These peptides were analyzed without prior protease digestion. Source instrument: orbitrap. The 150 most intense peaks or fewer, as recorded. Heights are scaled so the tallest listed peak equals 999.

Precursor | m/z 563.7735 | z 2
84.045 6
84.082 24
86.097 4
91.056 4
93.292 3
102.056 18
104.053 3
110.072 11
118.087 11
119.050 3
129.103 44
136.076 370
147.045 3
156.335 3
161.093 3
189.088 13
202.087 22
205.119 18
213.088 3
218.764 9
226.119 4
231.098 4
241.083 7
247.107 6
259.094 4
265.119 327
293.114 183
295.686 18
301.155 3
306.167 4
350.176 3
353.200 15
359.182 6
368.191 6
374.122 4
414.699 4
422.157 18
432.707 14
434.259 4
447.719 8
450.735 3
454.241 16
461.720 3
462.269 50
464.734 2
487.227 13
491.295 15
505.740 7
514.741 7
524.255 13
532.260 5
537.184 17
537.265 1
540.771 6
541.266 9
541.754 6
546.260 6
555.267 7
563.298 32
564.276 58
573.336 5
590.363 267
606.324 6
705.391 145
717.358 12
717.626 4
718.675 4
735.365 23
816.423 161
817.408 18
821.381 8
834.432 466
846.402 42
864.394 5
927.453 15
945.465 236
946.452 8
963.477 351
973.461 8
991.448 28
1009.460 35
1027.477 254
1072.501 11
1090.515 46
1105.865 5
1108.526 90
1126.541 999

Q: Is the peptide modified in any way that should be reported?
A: Nope.

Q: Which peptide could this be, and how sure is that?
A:
* YEEDKRTSV - almost certain

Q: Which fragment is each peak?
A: 84.045 imm. E-H2O, 84.082 imm. K-NH3, 102.056 imm. E, 118.087 y1, 136.076 imm. Y, 161.093 int(TS-CO), 189.088 int(TS), 205.119 y2, 231.098 int(EE-CO), 241.083 int(EE-H2O), 259.094 int(EE), 265.119 a2, 293.114 b2, 295.686 y5 2+, 306.167 y3, 353.200 y6 2+, 374.122 int(EED), 422.157 b3, 461.720 b7 2+, 462.269 y4, 537.184 b4, 573.336 y5-NH3, 590.363 y5, 705.391 y6, 816.423 y7-H2O, 817.408 y7-NH3, 821.381 b6, 834.432 y7, 945.465 y8-H2O, 946.452 y8-NH3, 963.477 y8, 991.448 b8-H2O, 1009.460 b8, 1126.541 prec